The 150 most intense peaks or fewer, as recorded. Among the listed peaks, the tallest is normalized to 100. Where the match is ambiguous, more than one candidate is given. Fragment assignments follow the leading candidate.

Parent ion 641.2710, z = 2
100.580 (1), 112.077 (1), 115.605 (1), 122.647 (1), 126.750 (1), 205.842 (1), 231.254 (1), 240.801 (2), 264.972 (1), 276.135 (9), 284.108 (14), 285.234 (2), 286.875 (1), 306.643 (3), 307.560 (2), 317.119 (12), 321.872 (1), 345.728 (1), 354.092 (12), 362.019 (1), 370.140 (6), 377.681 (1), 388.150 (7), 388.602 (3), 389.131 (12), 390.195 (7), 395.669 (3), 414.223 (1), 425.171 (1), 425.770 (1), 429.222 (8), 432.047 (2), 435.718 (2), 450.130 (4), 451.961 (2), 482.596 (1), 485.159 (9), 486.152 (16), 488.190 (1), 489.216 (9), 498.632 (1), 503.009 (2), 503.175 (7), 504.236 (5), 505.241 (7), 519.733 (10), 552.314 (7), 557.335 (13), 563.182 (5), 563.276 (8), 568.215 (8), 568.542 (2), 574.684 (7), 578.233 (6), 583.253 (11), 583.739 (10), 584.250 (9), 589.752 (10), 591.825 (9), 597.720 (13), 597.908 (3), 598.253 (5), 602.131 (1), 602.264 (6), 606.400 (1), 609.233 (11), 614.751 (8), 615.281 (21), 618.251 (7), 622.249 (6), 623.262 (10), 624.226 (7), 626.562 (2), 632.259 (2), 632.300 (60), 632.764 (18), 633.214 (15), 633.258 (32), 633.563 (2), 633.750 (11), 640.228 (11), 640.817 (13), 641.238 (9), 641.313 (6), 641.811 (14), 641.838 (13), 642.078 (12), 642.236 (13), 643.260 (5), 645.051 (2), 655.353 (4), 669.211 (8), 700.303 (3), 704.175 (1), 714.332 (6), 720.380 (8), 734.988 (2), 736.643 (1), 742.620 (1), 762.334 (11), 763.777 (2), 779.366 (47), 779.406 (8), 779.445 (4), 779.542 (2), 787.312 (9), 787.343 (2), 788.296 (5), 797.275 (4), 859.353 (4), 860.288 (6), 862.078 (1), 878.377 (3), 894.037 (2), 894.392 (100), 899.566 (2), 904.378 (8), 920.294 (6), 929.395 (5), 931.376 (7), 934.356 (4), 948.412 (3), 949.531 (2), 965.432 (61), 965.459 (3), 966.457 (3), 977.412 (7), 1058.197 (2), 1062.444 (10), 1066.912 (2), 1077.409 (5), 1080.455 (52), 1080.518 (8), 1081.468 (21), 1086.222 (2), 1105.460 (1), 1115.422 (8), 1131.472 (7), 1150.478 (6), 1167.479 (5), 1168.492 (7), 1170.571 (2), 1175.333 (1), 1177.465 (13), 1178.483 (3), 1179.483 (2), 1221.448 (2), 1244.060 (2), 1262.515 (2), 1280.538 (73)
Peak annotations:
390.195 y3 +NEK
504.236 y4 +N
632.300 y5 +Q
779.366 y6 +F
894.392 y7 +D
965.432 y8 +A
1080.455 y9 +D
1167.479 y10 +S
388.150 b4
503.175 b5 +D
615.281 y5-NH3
762.334 y6-NH3
948.412 y8-NH3
1062.444 y9-H2O
1150.478 y10-NH3
370.140 b4-H2O
485.159 b5-H2O
486.152 b5-NH3
633.214 b6-NH3
632.259 prec-H2O^2
632.764 prec-NH3^2
276.135 int. FQ
389.131 int. SDAD
1081.468 y9 13C
1168.492 y10 13C
First choice: NSDADFQNNEK (prob. 99%)
Modified residues: none
Formula: C51H76N16O23
Precursor error: +0.4 ppm
Matched intensity: 42%
Bonds covered: 8 of 10
Taxon: Homo sapiens
Precursor neutral mass: 1280.527 Da
Residues the ladder does not order: N9-K11

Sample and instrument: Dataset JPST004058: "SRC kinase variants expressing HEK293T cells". Origin (species): Homo sapiens. Sample conditions: strain: HEK293T; material: cell lysate; extract: TiO2 phosphopeptide enrichment. Peptides were produced with trypsin as the protease.